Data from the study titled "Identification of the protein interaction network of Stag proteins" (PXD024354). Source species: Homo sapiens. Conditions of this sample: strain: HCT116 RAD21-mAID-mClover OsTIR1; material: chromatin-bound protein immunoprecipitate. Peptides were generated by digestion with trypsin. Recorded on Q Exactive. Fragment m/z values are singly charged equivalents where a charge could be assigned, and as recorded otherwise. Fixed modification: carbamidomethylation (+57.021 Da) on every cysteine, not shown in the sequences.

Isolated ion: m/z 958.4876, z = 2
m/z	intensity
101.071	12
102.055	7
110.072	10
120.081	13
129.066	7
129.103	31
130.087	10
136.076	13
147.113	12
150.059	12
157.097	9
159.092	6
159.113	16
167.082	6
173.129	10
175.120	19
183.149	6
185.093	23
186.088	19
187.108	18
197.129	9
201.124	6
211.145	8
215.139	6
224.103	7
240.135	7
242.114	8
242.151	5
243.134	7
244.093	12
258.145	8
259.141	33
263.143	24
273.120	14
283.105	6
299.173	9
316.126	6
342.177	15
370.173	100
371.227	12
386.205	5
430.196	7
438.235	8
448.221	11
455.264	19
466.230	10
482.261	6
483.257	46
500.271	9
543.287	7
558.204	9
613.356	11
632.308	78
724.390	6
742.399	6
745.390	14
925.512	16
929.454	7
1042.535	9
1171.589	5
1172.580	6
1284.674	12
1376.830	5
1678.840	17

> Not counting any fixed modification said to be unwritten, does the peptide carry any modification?
No reportable modification.

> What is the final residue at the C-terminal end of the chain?
Methionine [M].

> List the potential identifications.
SVDQLEKEIELPSGQLM
Chance of being right: 99%

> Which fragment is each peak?
370.17 internal PSGQ | 632.31 y6 | 483.26 internal PSGQL | 263.14 y2 | 187.11 b2 | 159.11 a2 | 745.39 y7 | 273.12 internal SGQ | 1284.67 b11 | 150.06 y1 | 371.23 internal LEK | 101.07 imm Q | 448.22 y4 | 299.17 internal GQL | 500.27 internal LEKE | 1042.54 b9 | 242.11 internal PSG | 430.20 b4 | 102.06 imm E | 224.10 internal PSG-18 | 929.45 b8 | 543.29 b5 | 1171.59 b10 | 386.21 internal SGQL

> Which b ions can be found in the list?
b2, b4, b5, b8, b9, b10 and b11.

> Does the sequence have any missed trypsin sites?
Yes, 1; the enzyme did not cut after K7.